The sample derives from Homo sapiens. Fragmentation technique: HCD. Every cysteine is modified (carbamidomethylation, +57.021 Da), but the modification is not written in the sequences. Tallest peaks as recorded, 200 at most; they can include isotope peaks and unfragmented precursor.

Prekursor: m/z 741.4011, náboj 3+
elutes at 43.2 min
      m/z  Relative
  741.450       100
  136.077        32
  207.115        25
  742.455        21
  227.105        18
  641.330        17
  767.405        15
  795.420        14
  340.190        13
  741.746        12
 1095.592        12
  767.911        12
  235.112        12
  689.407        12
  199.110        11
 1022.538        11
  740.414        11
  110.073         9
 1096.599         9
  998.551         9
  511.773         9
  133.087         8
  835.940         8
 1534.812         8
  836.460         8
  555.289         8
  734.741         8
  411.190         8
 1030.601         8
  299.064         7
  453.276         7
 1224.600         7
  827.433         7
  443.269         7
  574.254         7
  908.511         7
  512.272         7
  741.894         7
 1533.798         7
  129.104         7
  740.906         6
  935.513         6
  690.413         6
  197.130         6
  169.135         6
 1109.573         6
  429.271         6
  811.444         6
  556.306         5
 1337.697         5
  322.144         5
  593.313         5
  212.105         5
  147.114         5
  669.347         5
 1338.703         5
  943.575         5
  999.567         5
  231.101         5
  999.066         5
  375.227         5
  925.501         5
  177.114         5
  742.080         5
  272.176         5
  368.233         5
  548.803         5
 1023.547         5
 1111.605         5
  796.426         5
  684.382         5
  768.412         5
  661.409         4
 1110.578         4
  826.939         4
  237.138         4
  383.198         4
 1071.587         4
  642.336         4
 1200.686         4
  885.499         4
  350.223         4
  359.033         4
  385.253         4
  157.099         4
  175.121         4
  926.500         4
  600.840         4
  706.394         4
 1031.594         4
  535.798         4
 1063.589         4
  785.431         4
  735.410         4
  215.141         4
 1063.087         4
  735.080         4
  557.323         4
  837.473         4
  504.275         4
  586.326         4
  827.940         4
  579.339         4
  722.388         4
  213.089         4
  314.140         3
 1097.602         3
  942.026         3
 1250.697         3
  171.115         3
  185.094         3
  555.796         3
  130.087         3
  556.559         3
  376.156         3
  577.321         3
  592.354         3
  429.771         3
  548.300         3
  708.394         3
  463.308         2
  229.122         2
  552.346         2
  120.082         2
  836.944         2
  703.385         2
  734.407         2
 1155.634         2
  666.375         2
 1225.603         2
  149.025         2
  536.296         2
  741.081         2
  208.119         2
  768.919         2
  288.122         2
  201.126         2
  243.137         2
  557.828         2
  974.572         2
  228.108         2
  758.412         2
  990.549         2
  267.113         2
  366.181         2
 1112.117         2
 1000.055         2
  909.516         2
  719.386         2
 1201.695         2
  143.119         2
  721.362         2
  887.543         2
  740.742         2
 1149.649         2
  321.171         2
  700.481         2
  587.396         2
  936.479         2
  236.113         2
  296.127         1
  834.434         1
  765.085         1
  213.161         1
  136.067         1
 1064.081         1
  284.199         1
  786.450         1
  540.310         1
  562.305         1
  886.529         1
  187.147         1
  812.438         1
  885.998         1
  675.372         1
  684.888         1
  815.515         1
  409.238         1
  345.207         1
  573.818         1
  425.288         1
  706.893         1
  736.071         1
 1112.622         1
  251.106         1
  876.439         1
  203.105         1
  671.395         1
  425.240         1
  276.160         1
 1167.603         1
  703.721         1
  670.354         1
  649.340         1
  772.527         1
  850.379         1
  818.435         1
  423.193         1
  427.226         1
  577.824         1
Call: PELIVHPVLDSPNAVHEVEK, probability 90%
Formula: C100H160N26O31
Monoisotopic mass: 2221.1743 Da
Error: +3.2 ppm
Matched intensity: 36%
Protein: ATP-dependent (S)-NAD(P)H-hydrate dehydratase (NAXD, Q8IW45)
Position in protein: 121-140
Species: Homo sapiens
Residues whose order the peaks leave open: P12-N13, A14-V15
Fragment ions: 147.114: y1, 276.160: y2, 375.227: y3, 504.275: y4, 641.330: y5, 321.171: y5++, 811.444: y7, 1022.538: y9, 511.773: y9++, 1109.573: y10, 555.289: y10++, 1224.600: y11, 1337.697: y12, 669.347: y12++, 1533.798: y14, 767.405: y14++, 835.940: y15++, 942.026: y17++, 998.551: y18++, 1063.087: y19++, 227.105: b2, 340.190: b3, 453.276: b4, 552.346: b5, 689.407: b6, 345.207: b6++, 786.450: b7, 443.269: b8++, 557.323: b10++, 1200.686: b11, 600.840: b11++, 706.394: b13++, 129.104: y1-H2O, 130.087: y1-NH3, 722.388: y6-H2O, 758.412: y14-H2O++, 826.939: y15-H2O++, 827.433: y15-NH3++, 671.395: b6-H2O, 199.110: a2, 661.409: a6, 1111.605: parent++, 350.223: internal IVH, 366.181: internal VHE, 463.308: internal LIVH, 110.073: imm H, 228.108: b2 13C, 512.272: y9++ 13C, 555.796: y10++ 13C, 557.828: b10++ 13C, 642.336: y5 13C, 690.413: b6 13C, 706.893: b13++ 13C, 767.911: y14++ 13C, 768.412: y14++ 13C2, 768.919: y14++ 13C3, 827.940: y15-NH3++ 13C, 1023.547: y9 13C, 1063.589: y19++ 13C, 1064.081: y19++ 13C2, 1110.578: y10 13C, 1201.695: b11 13C, 1225.603: y11 13C, 1338.703: y12 13C, 1534.812: y14 13C